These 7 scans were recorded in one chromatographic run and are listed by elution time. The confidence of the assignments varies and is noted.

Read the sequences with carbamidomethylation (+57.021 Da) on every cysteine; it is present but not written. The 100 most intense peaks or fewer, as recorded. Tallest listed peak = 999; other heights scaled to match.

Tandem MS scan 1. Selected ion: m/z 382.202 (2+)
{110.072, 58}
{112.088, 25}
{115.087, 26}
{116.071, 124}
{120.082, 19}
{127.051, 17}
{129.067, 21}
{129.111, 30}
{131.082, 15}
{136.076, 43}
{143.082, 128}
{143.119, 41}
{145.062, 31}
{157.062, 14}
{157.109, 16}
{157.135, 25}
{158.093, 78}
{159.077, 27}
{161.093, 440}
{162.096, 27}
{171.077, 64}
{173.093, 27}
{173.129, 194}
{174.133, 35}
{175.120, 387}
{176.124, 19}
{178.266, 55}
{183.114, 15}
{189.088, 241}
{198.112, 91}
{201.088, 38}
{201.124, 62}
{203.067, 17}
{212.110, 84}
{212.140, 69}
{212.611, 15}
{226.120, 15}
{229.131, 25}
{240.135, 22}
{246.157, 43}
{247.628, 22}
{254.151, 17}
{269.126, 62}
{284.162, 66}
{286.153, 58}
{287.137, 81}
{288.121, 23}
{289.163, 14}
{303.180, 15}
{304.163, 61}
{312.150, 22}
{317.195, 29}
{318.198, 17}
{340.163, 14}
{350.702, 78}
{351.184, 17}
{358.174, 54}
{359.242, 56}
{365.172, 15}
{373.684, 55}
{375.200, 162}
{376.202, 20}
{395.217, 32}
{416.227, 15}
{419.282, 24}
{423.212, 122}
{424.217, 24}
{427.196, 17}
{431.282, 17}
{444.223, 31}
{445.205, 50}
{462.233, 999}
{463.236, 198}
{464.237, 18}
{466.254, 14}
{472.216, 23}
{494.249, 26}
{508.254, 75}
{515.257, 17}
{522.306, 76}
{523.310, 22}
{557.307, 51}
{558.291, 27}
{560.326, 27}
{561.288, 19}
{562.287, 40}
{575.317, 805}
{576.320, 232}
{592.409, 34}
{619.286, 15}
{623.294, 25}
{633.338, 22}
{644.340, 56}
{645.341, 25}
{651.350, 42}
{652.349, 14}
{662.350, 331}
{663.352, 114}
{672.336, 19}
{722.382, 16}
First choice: TSLSAER (prob. 0.98)
Intensity explained: 70%
Order not fixed by the main ion series: none
Matched peaks:
y1	175.120
y2	304.163
y3	375.200
y4	462.233
y5	575.317
y6	662.350
b2	189.088
y1-18	157.109
y1-17	158.093
y2-18	286.153
y2-17	287.137
y3-17	358.174
y4-18	444.223
y4-17	445.205
y5-18	557.307
y5-17	558.291
y6-18	644.340
b2-18	171.077
b3-18	284.162
a2	161.093
SA-28 internal	131.082
SA internal	159.077
AE-28 internal	173.093
SL-28 internal	173.129
SL-18 internal	183.114
AE internal	201.088
SL internal	201.124
SAE internal	288.121
immonium R-17	112.088
a2 M+1	162.096
SL-28 internal M+1	174.133
y1 M+1	176.124
y3 M+1	376.202
y4 M+1	463.236
y4 M+2	464.237
y5 M+1	576.320
y6-18 M+1	645.341
y6 M+1	663.352

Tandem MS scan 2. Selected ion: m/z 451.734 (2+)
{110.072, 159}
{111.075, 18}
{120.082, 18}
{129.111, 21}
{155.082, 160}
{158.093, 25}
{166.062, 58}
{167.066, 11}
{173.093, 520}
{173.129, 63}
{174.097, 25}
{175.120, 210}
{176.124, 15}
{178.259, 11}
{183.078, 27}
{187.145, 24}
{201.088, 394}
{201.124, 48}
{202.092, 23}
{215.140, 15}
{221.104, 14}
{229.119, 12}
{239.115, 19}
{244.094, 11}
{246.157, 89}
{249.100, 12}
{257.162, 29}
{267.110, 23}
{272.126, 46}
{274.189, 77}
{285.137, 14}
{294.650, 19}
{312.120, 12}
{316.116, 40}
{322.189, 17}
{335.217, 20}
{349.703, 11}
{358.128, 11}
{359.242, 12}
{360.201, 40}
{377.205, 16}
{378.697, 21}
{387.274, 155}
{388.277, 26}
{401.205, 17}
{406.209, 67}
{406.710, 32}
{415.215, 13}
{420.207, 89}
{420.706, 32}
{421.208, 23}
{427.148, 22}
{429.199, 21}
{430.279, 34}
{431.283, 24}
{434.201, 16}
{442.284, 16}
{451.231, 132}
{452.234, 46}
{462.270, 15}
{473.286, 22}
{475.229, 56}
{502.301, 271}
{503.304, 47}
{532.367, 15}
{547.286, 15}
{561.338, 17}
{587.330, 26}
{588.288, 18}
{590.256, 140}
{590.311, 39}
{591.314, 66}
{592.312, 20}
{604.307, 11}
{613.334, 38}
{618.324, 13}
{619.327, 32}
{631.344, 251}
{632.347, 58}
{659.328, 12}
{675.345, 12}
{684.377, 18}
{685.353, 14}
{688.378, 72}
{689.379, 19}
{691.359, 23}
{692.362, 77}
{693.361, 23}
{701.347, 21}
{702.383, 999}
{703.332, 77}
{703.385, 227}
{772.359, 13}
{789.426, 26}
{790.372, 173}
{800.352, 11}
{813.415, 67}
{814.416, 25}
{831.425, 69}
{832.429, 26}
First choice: AEAEDIVR (prob. 0.99)
Intensity explained: 60%
Order not fixed by the main ion series: none
Matched peaks:
y1	175.120
y2	274.189
y3	387.274
y4	502.301
y5	631.344
y6	702.383
y7	831.425
b2	201.088
b3	272.126
y1-17	158.093
y2-17	257.162
y5-18	613.334
y6-18	684.377
y6-17	685.353
y7-18	813.415
b2-18	183.078
a2	173.093
DI-28 internal	201.124
DI internal	229.119
AED internal	316.116
AEDI internal	429.199
a2 M+1	174.097
y1 M+1	176.124
b2 M+1	202.092
y3 M+1	388.277
y4 M+1	503.304
y5 M+1	632.347
y6 M+1	703.385
y7-18 M+1	814.416
y7 M+1	832.429

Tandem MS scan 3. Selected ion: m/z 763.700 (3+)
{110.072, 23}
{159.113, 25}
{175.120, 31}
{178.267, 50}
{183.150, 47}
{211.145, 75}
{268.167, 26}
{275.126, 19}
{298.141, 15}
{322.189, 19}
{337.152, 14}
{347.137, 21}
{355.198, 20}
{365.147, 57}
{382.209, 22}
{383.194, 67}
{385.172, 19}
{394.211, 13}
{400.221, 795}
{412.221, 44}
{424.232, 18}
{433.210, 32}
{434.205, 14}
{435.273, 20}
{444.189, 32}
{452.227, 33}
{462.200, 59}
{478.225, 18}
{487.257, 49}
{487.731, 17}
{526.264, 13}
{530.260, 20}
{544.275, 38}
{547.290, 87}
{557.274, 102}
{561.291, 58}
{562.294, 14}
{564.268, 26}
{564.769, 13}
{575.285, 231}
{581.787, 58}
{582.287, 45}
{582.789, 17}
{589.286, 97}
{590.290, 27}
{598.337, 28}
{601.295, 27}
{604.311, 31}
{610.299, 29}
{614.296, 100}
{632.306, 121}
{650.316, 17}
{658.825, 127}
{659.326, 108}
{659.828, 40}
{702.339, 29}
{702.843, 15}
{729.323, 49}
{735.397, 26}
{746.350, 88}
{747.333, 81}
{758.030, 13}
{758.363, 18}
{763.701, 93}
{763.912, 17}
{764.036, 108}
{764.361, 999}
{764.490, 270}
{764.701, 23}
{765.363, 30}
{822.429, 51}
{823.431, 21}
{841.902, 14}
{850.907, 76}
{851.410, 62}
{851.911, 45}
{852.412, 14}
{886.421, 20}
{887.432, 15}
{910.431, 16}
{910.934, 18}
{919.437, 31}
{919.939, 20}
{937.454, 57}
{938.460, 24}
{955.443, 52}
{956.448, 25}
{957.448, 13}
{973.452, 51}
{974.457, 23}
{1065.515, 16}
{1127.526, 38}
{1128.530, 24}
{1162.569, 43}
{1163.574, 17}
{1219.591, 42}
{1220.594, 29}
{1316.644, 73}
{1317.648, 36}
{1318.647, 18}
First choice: none found

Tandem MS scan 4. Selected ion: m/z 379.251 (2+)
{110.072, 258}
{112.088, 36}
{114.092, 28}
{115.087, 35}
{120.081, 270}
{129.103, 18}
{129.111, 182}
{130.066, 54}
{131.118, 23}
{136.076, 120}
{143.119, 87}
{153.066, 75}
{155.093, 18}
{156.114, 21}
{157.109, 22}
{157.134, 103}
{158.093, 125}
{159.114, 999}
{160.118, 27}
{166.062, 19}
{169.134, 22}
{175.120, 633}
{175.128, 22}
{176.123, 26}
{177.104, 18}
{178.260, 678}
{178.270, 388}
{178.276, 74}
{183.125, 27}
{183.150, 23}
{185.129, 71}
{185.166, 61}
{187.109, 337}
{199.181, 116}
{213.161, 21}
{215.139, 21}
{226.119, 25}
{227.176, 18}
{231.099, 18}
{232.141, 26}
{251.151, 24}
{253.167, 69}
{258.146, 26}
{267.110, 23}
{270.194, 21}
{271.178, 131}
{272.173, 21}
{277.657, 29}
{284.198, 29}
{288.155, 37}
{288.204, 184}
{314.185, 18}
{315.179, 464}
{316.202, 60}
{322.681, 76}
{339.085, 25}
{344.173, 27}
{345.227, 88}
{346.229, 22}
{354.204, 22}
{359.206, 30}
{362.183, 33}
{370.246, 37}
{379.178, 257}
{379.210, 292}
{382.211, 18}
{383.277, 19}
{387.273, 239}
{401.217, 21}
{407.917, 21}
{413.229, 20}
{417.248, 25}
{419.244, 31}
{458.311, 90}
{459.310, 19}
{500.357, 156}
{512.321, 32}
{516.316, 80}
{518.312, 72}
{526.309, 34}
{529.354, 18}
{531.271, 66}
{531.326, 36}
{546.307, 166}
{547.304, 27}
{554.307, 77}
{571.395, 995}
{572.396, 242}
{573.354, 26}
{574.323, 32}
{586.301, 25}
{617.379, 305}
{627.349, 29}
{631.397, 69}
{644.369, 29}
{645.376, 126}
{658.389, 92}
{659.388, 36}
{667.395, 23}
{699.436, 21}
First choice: LIGSVLR (prob. 0.40)
Matched peaks:
y1	175.120
y2	288.204
y3	387.273
y5	531.326
b2	227.176
b3	284.198
y1-18	157.109
y1-17	158.093
y2-18	270.194
y2-17	271.178
a2	199.181
prec-18^2+	370.246
immonium R-17	112.088
y1 M+1	176.123

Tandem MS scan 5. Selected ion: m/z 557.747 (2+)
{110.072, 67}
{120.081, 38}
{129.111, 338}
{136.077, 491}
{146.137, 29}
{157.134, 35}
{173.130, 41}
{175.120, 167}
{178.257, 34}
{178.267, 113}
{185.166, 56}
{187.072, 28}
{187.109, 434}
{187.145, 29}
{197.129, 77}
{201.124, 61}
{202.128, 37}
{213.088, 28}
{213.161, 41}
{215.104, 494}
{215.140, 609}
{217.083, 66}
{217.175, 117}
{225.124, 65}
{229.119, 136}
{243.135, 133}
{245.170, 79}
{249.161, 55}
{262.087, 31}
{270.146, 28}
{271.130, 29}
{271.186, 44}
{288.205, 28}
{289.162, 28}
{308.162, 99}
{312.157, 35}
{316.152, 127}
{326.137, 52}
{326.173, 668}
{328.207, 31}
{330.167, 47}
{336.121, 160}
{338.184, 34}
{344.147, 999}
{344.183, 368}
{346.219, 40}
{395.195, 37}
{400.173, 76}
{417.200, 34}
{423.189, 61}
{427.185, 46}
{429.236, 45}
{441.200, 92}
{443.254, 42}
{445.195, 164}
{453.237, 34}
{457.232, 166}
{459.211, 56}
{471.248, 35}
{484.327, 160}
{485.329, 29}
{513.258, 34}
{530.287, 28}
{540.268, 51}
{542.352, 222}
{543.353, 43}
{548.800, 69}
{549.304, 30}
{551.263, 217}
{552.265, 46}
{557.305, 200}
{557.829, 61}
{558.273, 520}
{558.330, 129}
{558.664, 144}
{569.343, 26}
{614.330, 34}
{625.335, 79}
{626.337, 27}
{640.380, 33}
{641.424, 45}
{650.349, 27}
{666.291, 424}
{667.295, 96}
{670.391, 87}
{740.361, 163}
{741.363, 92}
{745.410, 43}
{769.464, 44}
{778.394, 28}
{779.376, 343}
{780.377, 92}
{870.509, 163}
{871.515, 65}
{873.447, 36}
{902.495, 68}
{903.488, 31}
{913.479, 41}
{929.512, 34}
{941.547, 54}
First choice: DGYLDGSMTR (prob. 0.75)
Matched peaks:
y1	175.120
y5	551.263
y6	666.291
y7	779.376
b3	336.121
immonium Y	136.077
y5 M+1	552.265
y6 M+1	667.295
y7 M+1	780.377

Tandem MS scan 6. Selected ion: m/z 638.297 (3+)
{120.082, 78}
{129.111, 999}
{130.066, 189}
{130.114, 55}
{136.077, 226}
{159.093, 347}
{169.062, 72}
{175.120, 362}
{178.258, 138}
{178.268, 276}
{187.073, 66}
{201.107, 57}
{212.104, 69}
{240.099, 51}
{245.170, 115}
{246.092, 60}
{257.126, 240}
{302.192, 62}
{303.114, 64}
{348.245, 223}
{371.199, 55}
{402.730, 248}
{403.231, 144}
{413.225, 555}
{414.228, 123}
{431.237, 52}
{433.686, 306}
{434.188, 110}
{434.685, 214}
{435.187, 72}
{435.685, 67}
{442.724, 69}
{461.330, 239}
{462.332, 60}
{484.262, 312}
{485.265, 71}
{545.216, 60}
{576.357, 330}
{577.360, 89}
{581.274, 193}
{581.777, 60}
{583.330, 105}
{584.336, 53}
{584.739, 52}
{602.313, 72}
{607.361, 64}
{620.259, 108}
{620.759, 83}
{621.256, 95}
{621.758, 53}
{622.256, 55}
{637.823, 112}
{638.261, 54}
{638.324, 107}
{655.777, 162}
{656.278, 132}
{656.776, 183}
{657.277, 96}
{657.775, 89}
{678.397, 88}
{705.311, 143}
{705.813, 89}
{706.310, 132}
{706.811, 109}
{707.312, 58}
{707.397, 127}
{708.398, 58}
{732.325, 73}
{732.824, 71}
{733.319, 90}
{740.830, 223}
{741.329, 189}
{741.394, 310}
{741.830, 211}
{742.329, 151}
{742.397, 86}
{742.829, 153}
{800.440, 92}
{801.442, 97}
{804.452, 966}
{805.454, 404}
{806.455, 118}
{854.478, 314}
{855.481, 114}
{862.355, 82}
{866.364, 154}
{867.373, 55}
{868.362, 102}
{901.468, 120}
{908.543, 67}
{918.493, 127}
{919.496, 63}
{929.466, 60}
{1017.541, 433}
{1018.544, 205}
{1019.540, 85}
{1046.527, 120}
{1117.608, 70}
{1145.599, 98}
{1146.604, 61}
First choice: unidentified

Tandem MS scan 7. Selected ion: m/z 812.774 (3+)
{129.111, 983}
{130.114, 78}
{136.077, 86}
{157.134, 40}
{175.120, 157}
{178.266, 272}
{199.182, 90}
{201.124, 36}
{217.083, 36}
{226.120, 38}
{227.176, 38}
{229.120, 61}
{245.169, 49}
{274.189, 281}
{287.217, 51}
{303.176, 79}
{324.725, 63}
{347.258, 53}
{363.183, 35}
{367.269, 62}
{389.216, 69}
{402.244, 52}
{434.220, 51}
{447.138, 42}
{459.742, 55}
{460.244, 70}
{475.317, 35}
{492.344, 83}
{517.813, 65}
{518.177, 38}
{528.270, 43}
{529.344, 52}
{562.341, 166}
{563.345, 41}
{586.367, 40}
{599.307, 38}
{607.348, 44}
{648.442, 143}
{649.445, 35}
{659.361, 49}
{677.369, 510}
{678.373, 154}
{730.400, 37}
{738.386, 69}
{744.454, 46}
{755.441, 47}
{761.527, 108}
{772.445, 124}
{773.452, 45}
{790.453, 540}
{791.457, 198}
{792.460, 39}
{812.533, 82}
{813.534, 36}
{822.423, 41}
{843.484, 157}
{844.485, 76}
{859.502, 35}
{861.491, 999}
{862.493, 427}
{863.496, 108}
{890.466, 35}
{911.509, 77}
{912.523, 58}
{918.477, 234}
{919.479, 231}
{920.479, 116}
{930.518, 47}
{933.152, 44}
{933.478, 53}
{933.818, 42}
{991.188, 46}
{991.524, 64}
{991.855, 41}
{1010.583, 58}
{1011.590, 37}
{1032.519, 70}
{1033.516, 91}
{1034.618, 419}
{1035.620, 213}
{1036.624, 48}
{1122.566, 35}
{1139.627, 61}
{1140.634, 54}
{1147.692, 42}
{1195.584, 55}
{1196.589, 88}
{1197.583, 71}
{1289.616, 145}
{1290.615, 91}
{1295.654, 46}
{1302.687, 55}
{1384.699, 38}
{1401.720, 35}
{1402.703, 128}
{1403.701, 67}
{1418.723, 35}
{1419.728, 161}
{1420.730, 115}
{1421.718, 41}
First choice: no reliable match

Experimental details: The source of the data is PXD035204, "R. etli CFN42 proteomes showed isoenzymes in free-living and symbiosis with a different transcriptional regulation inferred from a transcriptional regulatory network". organism=Rhizobium etli CFN 42. Sample conditions: strain: CFN42; material: bacteroids from root nodules; setting: symbiosis with Phaseolus vulgaris; time: 18 days post-inoculation. Protein digestion was performed with trypsin. Tandem mass spectra were obtained on LTQ by means of HCD fragmentation.